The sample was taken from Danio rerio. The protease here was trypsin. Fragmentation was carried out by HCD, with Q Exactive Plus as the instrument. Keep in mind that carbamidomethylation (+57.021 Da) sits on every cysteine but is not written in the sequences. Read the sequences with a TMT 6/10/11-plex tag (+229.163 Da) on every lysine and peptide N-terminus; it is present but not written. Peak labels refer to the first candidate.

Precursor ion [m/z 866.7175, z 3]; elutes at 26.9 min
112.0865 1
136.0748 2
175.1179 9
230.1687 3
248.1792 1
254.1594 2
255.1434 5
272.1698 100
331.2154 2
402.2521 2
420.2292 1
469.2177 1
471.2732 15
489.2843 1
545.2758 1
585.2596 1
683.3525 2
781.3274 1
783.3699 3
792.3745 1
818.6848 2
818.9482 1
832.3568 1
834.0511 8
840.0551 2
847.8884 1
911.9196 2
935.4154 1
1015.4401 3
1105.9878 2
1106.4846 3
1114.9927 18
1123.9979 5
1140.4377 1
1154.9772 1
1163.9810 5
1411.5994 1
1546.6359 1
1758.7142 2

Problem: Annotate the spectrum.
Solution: 175.1179 is y1 +R, 272.1698 is y2 +P, 935.4154 is y7, 1411.5994 is y11, 1015.4401 is y16++, 331.2154 is b1 +T, 402.2521 is b2 +A, 781.3274 is b5 +S[Phospho]PD, 469.2177 is b6++ +R, 832.3568 is b12++, 1163.9810 is b17++, 254.1594 is y2-H2O, 255.1434 is y2-NH3, 471.2732 is b3-H3PO4, 683.3525 is b5-H3PO4, 420.2292 is b6-H3PO4++, 545.2758 is b8-H3PO4++, 585.2596 is b8-H2O++, 783.3699 is b12-H3PO4++, 847.8884 is b13-H3PO4++, 911.9196 is b14-H3PO4++, 1114.9927 is b17-H3PO4++, 1154.9772 is b17-H2O++, 834.0511 is p-H3PO4+++, 112.0865 is imm. R-NH3, 136.0748 is imm. Y, 230.1687 is tag ion

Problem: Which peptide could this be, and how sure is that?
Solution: TAS[Phospho]PDRYSPYTDEQYQDPR - 99%

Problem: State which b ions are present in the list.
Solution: b1, b2, b5, b6, b12 and b17.